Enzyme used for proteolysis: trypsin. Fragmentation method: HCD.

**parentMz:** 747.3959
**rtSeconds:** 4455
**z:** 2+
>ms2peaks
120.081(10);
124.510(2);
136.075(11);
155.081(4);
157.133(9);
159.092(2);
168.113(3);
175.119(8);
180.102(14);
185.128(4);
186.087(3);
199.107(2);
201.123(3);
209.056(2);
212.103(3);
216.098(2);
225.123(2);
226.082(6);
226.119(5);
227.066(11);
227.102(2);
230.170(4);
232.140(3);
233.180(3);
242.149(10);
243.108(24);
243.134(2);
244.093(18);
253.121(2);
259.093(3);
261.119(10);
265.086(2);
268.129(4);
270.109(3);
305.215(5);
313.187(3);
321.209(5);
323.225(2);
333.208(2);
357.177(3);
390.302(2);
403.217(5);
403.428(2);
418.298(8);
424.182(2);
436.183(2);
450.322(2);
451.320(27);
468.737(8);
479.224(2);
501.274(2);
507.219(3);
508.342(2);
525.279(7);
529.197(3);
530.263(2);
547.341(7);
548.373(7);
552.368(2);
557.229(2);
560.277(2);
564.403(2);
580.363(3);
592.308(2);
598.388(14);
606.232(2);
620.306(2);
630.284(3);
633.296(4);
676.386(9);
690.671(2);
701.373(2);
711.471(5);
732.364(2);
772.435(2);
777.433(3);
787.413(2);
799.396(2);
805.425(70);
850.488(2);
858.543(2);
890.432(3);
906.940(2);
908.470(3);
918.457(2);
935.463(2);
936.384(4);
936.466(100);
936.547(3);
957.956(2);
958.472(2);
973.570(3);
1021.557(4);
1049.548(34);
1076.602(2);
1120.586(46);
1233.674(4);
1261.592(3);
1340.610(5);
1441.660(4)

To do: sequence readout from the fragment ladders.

The 2+ precursor ion, m/z 747.3959, has neutral mass 1492.777 Da.

Reading the b ions from the N-terminus, with a proton (1.007) as the start:
b1 418.298: +417.291 = L/I with the terminal +304.21
b2 547.341: +129.043 = E
b3 676.386: +129.045 = E
b4 805.425: +129.039 = E
b5 936.466: +131.041 = M
b6 1049.548: +113.082 = L/I
b7 1120.586: +71.038 = A
b8 1233.674: +113.088 = L/I
Mass difference, last b ion to MH+ minus H2O: 242.10 = a gap, perhaps N + Q

Combined: [+304.2071]-LEEEMLAL[242.10 Da]. These steps give only the mass of each gap. Read L as L or I.

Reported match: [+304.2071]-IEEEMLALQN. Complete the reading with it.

QN accounts for the 242.10 gap (calc. 242.102).
Whole peptide: calculated 1492.777 Da, measured 1492.777.

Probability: 99%
Peak assignments:
m/z 157.133: internal LA-CO
m/z 185.128: internal LA
m/z 242.149: internal LQ
m/z 243.108: y2-H2O+
m/z 244.093: y2-NH3+
m/z 259.093: internal EE
m/z 261.119: y2+
m/z 305.215: tag ion
m/z 313.187: internal ALQ
m/z 357.177: y3-NH3+
m/z 390.302: a1+
m/z 418.298: b1+
m/z 547.341: b2+
m/z 676.386: b3+
m/z 777.433: a4+
m/z 787.413: b4-H2O+
m/z 805.425: b4+
m/z 908.470: a5+
m/z 918.457: b5-H2O+
m/z 936.466: b5+
m/z 1021.557: a6+
m/z 1049.548: b6+
m/z 1120.586: b7+
m/z 1233.674: b8+